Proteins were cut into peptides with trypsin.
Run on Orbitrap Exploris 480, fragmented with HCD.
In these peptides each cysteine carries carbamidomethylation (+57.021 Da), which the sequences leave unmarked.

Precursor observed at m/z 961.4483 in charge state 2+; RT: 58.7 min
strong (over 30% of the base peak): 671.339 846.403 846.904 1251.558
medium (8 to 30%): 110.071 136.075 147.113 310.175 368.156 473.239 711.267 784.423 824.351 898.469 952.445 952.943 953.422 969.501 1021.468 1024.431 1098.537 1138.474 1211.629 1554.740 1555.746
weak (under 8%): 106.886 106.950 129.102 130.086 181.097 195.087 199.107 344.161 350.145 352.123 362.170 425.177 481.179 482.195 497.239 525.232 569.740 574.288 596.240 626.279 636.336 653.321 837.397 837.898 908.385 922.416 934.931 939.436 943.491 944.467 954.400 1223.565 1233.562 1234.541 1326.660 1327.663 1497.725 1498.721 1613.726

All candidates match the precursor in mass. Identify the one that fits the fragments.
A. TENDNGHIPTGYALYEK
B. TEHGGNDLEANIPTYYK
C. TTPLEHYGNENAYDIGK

B
Tally of matched b and y ions: 3 for A, 25 for B and 1 for C.

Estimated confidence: confident
Peaks accounted for:
- 147.11: y1
- 310.18: y2
- 473.24: y3
- 574.29: y4
- 671.34: y5
- 784.42: y6
- 898.47: y7
- 969.50: y8
- 1098.54: y9
- 1211.63: y10
- 1326.66: y11
- 1497.73: y13
- 1554.74: y14
- 846.40: y15++
- 368.16: b3
- 425.18: b4
- 482.20: b5
- 596.24: b6
- 711.27: b7
- 824.35: b8
- 1024.43: b10
- 1138.47: b11
- 569.74: b11++
- 1251.56: b12
- 626.28: b12++
- 129.10: y1-H2O
- 130.09: y1-NH3
- 837.40: y15-H2O++
- 837.90: y15-NH3++
- 350.15: b3-H2O
- 1234.54: b12-NH3
- 1223.57: a12
- 952.45: p-H2O++
- 952.94: p-NH3++
- 181.10: PT-H2O internal
- 195.09: HG internal
- 199.11: PT internal
- 344.16: PTY-H2O internal
- 362.17: PTY internal
- 525.23: PTYY internal
- 110.07: immonium H
- 136.08: immonium Y
- 846.90: y15++ isotope
- 1327.66: y11 isotope
- 1498.72: y13 isotope
- 1555.75: y14 isotope